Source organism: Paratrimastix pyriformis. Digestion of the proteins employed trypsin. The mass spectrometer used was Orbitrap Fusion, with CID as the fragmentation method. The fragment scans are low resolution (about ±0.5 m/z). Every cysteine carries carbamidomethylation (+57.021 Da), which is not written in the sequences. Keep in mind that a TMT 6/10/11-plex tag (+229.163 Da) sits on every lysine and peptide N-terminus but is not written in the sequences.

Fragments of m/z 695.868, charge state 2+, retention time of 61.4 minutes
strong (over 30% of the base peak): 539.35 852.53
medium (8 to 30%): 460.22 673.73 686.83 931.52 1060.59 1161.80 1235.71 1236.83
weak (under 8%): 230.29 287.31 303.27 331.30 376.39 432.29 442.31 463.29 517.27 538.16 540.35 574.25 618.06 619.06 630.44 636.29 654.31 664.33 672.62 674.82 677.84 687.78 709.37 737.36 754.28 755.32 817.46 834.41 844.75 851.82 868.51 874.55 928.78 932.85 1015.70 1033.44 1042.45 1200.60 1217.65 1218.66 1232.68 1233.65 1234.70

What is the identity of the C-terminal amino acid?
Lysine (K).

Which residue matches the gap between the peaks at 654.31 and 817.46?
Gap: 163.15 | Match: tyrosine (Y) | Residue mass: 163.06

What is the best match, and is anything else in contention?
TEGGYDYK (confidence 99%)

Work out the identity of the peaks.
376.39,y1
539.35,y2
654.31,y3
817.46,y4
874.55,y5
931.52,y6
1060.59,y7
331.30,b1
460.22,b2
517.27,b3
574.25,b4
737.36,b5
852.53,b6
1015.70,b7
1042.45,y7-H2O
303.27,a1
432.29,a2
709.37,a5
686.83,prec-H2O²⁺
540.35,y2 13C